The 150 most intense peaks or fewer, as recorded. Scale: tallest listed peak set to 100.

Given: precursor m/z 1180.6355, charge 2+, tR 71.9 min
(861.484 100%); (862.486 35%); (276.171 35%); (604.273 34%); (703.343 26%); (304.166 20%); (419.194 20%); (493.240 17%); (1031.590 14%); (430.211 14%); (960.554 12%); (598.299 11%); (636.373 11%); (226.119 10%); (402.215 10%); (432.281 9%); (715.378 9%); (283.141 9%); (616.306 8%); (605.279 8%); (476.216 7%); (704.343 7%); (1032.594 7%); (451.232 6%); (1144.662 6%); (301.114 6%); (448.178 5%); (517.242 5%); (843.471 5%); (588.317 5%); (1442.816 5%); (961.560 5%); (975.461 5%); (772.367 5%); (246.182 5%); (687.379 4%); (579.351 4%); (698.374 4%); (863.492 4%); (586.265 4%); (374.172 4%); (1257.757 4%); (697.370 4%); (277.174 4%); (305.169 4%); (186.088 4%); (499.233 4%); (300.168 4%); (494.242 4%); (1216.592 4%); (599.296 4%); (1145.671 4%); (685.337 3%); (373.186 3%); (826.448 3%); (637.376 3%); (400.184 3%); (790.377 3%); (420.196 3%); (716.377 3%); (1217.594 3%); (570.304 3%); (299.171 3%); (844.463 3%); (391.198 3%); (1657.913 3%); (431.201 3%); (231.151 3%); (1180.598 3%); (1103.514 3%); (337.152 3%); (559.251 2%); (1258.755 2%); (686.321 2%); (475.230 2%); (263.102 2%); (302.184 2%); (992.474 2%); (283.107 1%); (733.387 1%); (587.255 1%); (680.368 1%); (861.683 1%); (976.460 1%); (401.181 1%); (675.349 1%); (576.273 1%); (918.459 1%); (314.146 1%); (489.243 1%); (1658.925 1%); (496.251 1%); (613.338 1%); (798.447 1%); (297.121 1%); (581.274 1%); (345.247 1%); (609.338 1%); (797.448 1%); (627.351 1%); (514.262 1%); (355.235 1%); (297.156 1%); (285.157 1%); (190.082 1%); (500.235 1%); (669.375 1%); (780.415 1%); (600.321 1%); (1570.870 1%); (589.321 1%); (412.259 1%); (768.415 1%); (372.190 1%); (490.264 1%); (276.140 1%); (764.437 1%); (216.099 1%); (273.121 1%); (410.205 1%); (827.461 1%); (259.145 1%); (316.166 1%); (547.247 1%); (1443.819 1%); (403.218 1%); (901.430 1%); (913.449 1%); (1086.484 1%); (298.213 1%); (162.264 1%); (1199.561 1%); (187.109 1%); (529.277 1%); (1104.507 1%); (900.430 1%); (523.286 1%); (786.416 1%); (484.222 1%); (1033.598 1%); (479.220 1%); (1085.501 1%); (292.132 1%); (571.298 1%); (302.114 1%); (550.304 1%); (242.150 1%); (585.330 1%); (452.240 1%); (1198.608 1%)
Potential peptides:
* [Carbamidomethyl]-VFDGQVSQGQLIAVPQGFSVVK, 70%
Peak annotations:
ion	m/z
y2	246.182
y3	345.247
y4	432.281
y5	579.351
y6	636.373
y7	764.437
y8	861.484
y9	960.554
y10	1031.590
y12	1257.757
b2	304.166
b3	419.194
b4	476.216
b5	604.273
b6	703.343
b7	790.377
b9	975.461
b10	1103.514
b11	1216.592
y8-18	843.471
y8-17	844.463
b3-18	401.181
b5-18	586.265
b6-18	685.337
b6-17	686.321
b7-18	772.367
b8-18	900.430
b10-18	1085.501
b10-17	1086.484
b11-17	1199.561
a2	276.171
a3	391.198
a6	675.349
int(GQ)	186.088
int(VS)	187.109
int(SQ)	216.099
int(PQ)	226.119
int(QL)	242.150
int(FD)	263.102
int(SQG)	273.121
int(PQG)	283.141
int(GQV)	285.157
int(GFS)	292.132
int(LIA)	298.213
int(GQL)	299.171
int(DGQ)	301.114
int(QGQ)	314.146
int(QLI)	355.235
int(GQVS)	372.190
int(DGQV)	400.184
int(GQLI)	412.259
int(PQGF)	430.211
int(PQGFS)	517.242
int(PQGFSV)	616.306
a2 M+1	277.174
b2 M+1	305.169
b3 M+1	420.196
b5 M+1	605.279
y6 M+1	637.376
b6 M+1	704.343
y8 M+1	862.486
y8 M+2	863.492
b8-18 M+1	901.430
y9 M+1	961.560
b9 M+1	976.460
y10 M+1	1032.594
y10 M+2	1033.598
b11 M+1	1217.594
y12 M+1	1258.755

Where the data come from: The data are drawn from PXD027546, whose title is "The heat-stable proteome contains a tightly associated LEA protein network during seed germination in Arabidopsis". The sample was prepared from Arabidopsis thaliana. Recorded for this sample: strain: Col-0; genotype: wild type; extract: heat-stable protein fraction. Protease for the digest: trypsin. Fragmentation by HCD; spectra measured on Q Exactive HF.